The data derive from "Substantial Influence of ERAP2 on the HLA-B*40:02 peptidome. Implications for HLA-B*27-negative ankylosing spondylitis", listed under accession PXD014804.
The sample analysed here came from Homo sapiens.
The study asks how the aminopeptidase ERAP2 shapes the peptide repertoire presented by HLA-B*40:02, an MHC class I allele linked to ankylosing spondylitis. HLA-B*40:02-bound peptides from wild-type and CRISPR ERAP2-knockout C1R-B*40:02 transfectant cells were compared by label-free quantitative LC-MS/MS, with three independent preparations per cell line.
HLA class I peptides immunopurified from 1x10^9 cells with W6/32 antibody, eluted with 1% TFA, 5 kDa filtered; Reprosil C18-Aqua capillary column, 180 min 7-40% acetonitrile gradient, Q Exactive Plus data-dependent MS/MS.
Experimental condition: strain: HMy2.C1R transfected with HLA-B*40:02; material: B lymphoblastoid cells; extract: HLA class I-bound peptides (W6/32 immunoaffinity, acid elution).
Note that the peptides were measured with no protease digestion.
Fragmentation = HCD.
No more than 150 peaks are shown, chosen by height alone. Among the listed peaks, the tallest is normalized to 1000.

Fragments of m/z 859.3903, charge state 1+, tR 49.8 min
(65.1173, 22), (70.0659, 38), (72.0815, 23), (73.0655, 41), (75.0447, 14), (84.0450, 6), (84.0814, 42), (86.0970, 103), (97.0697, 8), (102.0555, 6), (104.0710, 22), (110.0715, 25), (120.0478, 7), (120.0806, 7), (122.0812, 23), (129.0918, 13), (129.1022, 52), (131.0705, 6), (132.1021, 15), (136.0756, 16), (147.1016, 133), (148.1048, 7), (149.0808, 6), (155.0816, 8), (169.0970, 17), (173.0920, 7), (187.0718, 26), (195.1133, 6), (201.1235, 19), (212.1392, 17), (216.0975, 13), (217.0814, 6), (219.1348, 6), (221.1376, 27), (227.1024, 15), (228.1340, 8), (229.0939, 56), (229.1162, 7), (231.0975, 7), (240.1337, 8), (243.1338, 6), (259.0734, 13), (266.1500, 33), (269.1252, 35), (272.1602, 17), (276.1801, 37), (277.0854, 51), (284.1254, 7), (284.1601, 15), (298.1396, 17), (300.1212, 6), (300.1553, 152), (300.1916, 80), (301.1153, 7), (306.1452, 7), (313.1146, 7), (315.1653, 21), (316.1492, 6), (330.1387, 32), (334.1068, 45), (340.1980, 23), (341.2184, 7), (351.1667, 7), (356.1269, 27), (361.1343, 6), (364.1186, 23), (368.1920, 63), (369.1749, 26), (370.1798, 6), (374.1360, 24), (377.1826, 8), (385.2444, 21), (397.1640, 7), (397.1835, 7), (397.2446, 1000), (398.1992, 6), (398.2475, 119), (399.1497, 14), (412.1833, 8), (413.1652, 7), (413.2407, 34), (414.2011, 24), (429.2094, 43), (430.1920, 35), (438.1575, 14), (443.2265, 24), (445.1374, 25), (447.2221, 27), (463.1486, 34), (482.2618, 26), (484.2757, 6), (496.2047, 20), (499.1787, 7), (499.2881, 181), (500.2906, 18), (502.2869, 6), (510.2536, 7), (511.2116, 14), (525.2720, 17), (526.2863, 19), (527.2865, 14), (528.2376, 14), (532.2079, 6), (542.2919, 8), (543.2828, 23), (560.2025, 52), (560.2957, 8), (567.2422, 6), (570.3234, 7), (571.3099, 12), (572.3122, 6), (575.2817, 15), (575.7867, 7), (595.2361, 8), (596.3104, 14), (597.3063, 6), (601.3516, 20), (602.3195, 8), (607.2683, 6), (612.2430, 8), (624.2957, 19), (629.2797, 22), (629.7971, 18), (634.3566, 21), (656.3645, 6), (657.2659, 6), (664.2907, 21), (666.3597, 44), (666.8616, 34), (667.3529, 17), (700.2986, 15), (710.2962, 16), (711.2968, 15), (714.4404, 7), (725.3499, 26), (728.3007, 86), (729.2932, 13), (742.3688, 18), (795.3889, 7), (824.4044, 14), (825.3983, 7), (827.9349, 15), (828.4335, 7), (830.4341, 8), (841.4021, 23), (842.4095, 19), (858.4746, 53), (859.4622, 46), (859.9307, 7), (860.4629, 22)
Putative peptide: GEM[+15.9949]EPPAL (confident)
PTMs: oxidation on M3 | Elemental formula: C36H58N8O14S | Matched intensity: 42% | Bonds covered: 5 of 7 | Protein match: Telomere length regulation protein TEL2 homolog (TELO2, Q9Y4R8) | Position in protein: 40-47 | Taxon: Homo sapiens | Measured neutral mass: 858.383 Da | Order not shown by the fragments: G1-E2, P6-A7
Explained peaks:
m/z 397.2446: y4
m/z 398.2475: y4 isotope
m/z 86.0970: L/I immonium
m/z 300.1916: y3
m/z 560.2025: b5
m/z 277.0854: internal EM[+15.9949]
m/z 334.1068: b3
m/z 70.0659: P immonium
m/z 463.1486: b4
m/z 266.1500: internal PPA
m/z 356.1269: internal M[+15.9949]EP-H2O
m/z 187.0718: b2
m/z 445.1374: b4-H2O
m/z 374.1360: internal M[+15.9949]EP
m/z 664.2907: b7-CH4SO
m/z 496.2047: b5-CH4SO
m/z 526.2863: y5
m/z 169.0970: internal PA
m/z 132.1021: y1
m/z 227.1024: internal EP
m/z 399.1497: b4-CH4SO
m/z 527.2865: y5 isotope
m/z 259.0734: internal EM[+15.9949]-H2O
m/z 795.3889: precursor-CH4SO
m/z 195.1133: internal PP
m/z 84.0450: E-H2O immonium
m/z 532.2079: a5
m/z 102.0555: E immonium